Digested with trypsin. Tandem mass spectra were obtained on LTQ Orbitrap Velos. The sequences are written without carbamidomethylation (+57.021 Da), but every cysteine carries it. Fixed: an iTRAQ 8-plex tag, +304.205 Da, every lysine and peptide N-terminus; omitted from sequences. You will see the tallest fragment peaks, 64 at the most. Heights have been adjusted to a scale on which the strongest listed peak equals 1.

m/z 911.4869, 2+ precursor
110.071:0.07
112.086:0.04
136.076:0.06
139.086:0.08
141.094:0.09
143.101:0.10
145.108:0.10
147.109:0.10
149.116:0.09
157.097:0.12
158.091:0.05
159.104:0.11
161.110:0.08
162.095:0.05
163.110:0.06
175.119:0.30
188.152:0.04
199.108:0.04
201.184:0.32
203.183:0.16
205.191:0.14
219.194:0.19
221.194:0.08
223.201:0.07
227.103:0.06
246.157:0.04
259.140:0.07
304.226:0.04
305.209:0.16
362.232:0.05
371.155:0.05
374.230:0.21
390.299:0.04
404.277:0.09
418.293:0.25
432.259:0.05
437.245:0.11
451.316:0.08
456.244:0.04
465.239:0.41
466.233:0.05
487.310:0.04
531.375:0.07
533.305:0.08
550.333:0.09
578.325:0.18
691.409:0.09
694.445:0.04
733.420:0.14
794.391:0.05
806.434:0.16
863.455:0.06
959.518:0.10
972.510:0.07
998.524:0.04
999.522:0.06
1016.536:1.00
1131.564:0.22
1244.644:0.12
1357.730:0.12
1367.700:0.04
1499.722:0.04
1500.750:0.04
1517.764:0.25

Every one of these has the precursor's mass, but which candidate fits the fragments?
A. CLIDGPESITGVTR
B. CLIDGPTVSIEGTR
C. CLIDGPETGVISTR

(A)
Matched b and y ions: 14 for A, 11 for B and 12 for C.

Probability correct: 99%
Fragment ions:
175.119: y1
432.259: y4
533.305: y5
733.420: y7
959.518: y9
1016.536: y10
1131.564: y11
1244.644: y12
1357.730: y13
465.239: b1
578.325: b2
691.409: b3
806.434: b4
863.455: b5
158.091: y1-NH3
259.140: y2-NH3
998.524: y10-H2O
999.522: y10-NH3
437.245: a1
550.333: a2
157.097: internal-GV
199.108: internal-PE-CO
227.103: internal-PE
371.155: internal-GPES
112.086: R-NH3 immonium